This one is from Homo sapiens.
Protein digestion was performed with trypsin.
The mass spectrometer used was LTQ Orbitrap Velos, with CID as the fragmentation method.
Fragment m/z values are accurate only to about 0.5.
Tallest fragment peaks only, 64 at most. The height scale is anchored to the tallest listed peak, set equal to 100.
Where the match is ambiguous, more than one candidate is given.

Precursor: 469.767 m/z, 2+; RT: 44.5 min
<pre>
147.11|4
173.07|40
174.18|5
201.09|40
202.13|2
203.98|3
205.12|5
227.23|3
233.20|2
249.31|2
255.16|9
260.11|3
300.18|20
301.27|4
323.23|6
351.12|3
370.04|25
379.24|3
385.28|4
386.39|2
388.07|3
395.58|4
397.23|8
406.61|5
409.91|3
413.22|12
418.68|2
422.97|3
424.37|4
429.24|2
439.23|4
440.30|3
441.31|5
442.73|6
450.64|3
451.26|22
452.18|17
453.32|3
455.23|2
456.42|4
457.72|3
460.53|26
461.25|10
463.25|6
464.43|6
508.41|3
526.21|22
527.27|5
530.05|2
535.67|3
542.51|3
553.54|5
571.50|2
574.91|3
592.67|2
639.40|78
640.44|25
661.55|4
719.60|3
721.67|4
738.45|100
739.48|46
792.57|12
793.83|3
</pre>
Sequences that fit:
1) AEVLEHLK: firm
PTMs: none | Elemental formula: C42H71N11O13 | Bonds covered: 6 of 7 | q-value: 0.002 | Protein match: Structural maintenance of chromosomes protein 1B (SMC1B, Q8NDV3) | Precursor neutral mass: 937.519 Da | Stretches of unproven order: A1-E2
Identified fragments: 147.11 [y1]; 260.11 [y2]; 397.23 [y3]; 526.21 [y4]; 639.40 [y5]; 738.45 [y6]; 370.04 [y6 2+]; 201.09 [b2]; 300.18 [b3]; 413.22 [b4]; 792.57 [b7]; 379.24 [y3-H2O]; 173.07 [a2]; 385.28 [a4]; 460.53 [prec-H2O 2+]; 527.27 [y4 isotope]; 640.44 [y5 isotope]; 739.48 [y6 isotope]